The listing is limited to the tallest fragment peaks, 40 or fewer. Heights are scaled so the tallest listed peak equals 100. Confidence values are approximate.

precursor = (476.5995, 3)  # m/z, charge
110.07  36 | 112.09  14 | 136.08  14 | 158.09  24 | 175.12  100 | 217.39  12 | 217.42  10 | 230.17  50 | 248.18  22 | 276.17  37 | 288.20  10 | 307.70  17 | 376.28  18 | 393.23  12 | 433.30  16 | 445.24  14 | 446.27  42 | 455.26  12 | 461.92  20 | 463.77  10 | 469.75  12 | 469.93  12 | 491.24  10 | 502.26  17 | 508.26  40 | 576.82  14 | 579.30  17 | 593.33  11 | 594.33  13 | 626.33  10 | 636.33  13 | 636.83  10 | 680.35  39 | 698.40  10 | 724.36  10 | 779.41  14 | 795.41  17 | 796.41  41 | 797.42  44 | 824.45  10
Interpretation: (tmt)-LRDTPNPETR - 0.90
Mods: a TMT 6/10/11-plex tag on the N-terminus
Calculated monoisotopic mass: 1426.7731 Da
Bonds covered: 4 of 9
Source protein: Nesprin-2 (Syne2, A0A8I5ZNW6)
Position in protein: 5766-5775
Taxon: Rattus norvegicus
Measured neutral mass: 1426.777 Da
Stretches of unproven order: L1-D3, T4-N6, P7-E8
Assignments: 175.12 is y(1); 230.17 is tag ion; 276.17 is y(2); 158.09 is y(1)-NH3; 307.70 is b(3)(2+); 502.26 is y(4); 576.82 is b(8)(2+); 112.09 is immonium R-NH3; 455.26 is b(6)-NH3(2+); 463.77 is b(6)(2+); 698.40 is b(4)-NH3

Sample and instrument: Sample: Rattus norvegicus. Experimental condition: material: adenohypophysis; multiplexed conditions: negative control and GnRH (gonadorelin) treated. The peptides result from digestion with trypsin. The instrument in this experiment was Q Exactive HF; ions were fragmented by HCD.